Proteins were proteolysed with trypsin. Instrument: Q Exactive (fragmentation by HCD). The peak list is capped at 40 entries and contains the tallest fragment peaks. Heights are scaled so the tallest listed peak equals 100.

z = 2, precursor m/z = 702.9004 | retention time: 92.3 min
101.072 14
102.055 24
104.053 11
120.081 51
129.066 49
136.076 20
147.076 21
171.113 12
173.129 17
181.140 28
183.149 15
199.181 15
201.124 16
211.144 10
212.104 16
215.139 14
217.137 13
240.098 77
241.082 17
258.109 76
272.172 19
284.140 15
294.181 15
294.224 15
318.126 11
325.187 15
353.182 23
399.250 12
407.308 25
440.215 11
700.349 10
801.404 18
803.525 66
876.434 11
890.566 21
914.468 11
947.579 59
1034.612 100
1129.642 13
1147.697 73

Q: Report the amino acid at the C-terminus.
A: Arginine, written R.

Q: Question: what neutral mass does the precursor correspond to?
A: Neutral mass: 1403.786 Da; formula: (m/z − 1.00728) × 2.

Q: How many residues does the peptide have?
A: Peptide length = 12 residues.

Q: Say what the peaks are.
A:
- 101.072: imm Q
- 102.055: a1
- 173.129: int(LS-CO)
- 181.140: y1
- 201.124: int(LS)
- 240.098: b2-H2O
- 241.082: b2-NH3
- 258.109: b2
- 284.140: int(PW)
- 294.224: y2
- 353.182: b3-H2O
- 407.308: y3
- 440.215: b4-H2O
- 803.525: y6
- 890.566: y7
- 947.579: y8
- 1034.612: y9
- 1147.697: y10

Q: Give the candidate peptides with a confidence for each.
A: EQLSGSPWILLR[+6.0201] (confidence 0.99)

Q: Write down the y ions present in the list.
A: y1, y2, y3, y6, y7, y8, y9 and y10.

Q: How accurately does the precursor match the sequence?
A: The computed m/z is 702.9007; the error is therefore -0.4 ppm.

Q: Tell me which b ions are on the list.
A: b2.

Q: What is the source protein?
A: Mixed lineage kinase domain-like protein (MLKL, Q8NB16), residues 199 to 210.